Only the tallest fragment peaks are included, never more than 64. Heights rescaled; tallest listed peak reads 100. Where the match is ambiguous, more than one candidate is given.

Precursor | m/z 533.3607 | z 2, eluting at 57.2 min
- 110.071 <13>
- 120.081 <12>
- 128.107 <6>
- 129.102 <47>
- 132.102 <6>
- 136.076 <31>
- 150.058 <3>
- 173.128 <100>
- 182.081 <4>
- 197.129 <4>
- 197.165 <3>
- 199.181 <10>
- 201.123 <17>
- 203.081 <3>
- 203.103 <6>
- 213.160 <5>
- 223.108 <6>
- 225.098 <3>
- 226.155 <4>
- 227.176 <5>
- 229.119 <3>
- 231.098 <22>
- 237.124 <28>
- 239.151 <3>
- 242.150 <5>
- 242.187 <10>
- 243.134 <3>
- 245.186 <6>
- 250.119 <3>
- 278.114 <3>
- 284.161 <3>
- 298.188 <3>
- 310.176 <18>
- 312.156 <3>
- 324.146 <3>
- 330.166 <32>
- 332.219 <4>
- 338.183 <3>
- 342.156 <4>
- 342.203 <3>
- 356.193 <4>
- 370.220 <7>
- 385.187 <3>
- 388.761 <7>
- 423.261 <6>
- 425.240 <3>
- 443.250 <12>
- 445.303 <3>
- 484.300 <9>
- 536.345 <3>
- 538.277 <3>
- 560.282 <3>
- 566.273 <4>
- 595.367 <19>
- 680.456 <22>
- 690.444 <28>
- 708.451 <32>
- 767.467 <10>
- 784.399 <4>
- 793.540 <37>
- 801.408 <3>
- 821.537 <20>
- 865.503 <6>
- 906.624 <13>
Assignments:
- 132.102: y1 +L
- 245.186: y2 +L
- 370.220: b3 +VRN
- 595.367: b5 +PK
- 298.188: b5++
- 708.451: b6 +I
- 821.537: b7 +L
- 227.176: y2-H2O
- 239.151: b2-NH3
- 690.444: b6-H2O
- 680.456: a6
- 793.540: a7
Top candidate: VRNPKILLL, probability 50% or VRNPKILIL, probability 50%
The I/L forms fit the peaks equally well.
Observed mass: 1064.707 Da

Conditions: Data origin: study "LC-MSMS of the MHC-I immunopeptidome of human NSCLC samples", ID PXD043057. Source organism: Homo sapiens. Experimental condition: material: lung tumor tissue; clinical group: non-small cell lung carcinoma; extract: MHC class I immunoprecipitation (W6/32), eluted peptides. There was no protease digestion in this experiment. The data come from orbitrap.